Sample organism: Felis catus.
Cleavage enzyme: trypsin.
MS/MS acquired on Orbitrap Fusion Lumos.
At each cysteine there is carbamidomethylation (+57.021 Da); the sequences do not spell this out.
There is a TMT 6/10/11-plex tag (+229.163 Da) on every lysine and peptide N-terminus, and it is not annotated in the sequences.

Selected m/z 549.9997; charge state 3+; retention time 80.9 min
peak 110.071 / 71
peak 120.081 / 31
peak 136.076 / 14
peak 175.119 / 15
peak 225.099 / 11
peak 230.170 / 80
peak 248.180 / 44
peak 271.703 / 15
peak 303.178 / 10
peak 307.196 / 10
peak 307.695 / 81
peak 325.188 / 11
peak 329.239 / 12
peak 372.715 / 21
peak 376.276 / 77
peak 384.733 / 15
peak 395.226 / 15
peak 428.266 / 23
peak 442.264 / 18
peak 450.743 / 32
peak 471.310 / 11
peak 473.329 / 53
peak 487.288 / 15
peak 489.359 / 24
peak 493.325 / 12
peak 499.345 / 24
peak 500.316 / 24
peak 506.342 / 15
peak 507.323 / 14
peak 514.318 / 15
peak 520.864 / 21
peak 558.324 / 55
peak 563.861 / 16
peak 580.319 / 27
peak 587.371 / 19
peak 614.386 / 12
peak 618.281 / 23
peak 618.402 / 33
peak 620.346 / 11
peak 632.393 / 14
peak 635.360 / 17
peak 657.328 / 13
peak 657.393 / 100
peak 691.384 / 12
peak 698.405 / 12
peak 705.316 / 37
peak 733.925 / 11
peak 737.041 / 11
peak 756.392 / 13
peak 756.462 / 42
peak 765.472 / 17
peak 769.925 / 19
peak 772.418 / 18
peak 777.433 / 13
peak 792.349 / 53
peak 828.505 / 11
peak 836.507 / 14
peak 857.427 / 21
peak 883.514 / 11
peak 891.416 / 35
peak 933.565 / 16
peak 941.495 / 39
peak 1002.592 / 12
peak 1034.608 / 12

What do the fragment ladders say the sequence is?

Precursor m/z = 549.9997, charge = 3+, neutral mass = 1646.977 Da.

In the y series, reading runs from the C-terminus and begins at water plus a proton (19.018):
y1 376.276: +357.258 = K(+229.16)
y2 489.359: +113.083 = L/I
y3 618.402: +129.043 = E
y4 765.472: +147.070 = F
y5 836.507: +71.035 = A
y6 933.565: +97.058 = P
y7 1034.608: +101.043 = T
Intact peptide (MH+) less the final y ion: 613.38 = a stretch of undetermined residues

The b series goes from the N-terminus, and its starting value is a proton (1.007):
b(n) 614.386: +613.379 = a stretch of undetermined residues
b(n) 883.514: +269.128 = a stretch of undetermined residues

Together the steps give [gap 613.379]TPAFELK, with each open stretch written as its mass. Leu and Ile weigh the same, so both are written L.

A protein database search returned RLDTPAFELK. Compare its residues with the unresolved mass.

613.379 = (+229.16)-RLD (calculated 613.375)
Calculated mass 1646.976 Da; observed 1646.977 Da.

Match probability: 99%
Marked peaks: b3^2 = 307.695, whole tag = 230.170, y1 = 376.276, y3 = 618.402, imm(F) = 120.081, b8^2 = 580.319, y2 = 489.359, b6^2 = 442.264, y4 = 765.472, y6 = 933.565, y5 = 836.507, b3 = 614.386, y7 = 1034.608, b4-NH3 = 698.405, b6 = 883.514